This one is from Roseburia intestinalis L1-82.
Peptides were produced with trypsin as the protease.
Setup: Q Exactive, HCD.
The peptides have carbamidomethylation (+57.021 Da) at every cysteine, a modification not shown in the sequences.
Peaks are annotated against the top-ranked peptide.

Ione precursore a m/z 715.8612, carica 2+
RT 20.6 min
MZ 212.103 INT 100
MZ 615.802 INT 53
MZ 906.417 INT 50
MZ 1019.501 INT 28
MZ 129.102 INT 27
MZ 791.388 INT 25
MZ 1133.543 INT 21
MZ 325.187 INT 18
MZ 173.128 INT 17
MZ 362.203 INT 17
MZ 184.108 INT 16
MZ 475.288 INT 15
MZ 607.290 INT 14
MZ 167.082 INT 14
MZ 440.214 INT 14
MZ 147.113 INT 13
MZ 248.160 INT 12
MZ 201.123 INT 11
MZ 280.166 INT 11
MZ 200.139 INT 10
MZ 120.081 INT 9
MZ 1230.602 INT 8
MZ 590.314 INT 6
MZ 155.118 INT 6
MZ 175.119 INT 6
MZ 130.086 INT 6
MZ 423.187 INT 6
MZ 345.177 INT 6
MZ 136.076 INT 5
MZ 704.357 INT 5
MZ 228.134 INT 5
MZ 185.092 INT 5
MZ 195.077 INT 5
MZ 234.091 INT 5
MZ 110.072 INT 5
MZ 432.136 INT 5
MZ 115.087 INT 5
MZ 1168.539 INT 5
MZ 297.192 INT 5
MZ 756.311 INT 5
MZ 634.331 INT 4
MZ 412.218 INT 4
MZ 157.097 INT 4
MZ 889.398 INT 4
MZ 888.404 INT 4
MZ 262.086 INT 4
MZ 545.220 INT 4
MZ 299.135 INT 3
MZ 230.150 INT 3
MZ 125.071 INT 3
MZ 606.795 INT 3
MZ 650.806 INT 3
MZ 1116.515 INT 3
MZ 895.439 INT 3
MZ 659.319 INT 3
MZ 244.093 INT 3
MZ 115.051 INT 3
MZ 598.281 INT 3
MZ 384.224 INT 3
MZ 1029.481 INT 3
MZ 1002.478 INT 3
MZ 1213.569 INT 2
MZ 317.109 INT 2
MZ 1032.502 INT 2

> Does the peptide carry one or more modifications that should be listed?
None.

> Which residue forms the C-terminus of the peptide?
K, that is, lysine.

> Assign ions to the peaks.
y(1) +K 147.113 | y(2) +T 248.160 | y(3) +N 362.203 | y(4) +L 475.288 | y(5) +D 590.314 | y(6) +N 704.357 | y(7) +S 791.388 | y(8) +D 906.417 | y(9) +I 1019.501 | y(10) +N 1133.543 | y(11) +P 1230.602 | y(11)^2 615.802 | y(12)^2 +S 659.319 | b(2) +LS 201.123 | b(4) +PN 412.218 | y(1)-H2O 129.102 | y(1)-NH3 130.086 | y(2)-H2O 230.150 | y(3)-NH3 345.177 | y(8)-H2O 888.404 | y(8)-NH3 889.398 | y(9)-NH3 1002.478 | y(10)-NH3 1116.515 | y(11)-NH3 1213.569 | y(11)-H2O^2 606.795 | y(11)-NH3^2 607.290 | y(12)-NH3^2 650.806 | b(3)-H2O 280.166 | a(2) 173.128 | a(4) 384.224 | internal SP-CO 157.097 | internal SP-H2O 167.082 | internal PN-CO 184.108 | internal SP 185.092 | internal NI-CO 200.139 | internal PN 212.103 | internal NI 228.134 | internal SPN 299.135 | internal DSN 317.109 | internal PNI 325.187 | internal DSND 432.136 | internal PNID 440.214

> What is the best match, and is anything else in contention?
LSPNIDSNDLNTK
Posterior probability: 99%

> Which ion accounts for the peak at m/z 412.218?
The peak at m/z 412.218 is the ion b(4), which here means the first 4 residues (LSPN), charge 1+.

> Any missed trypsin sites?
None.

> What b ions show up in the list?
b2 and b4.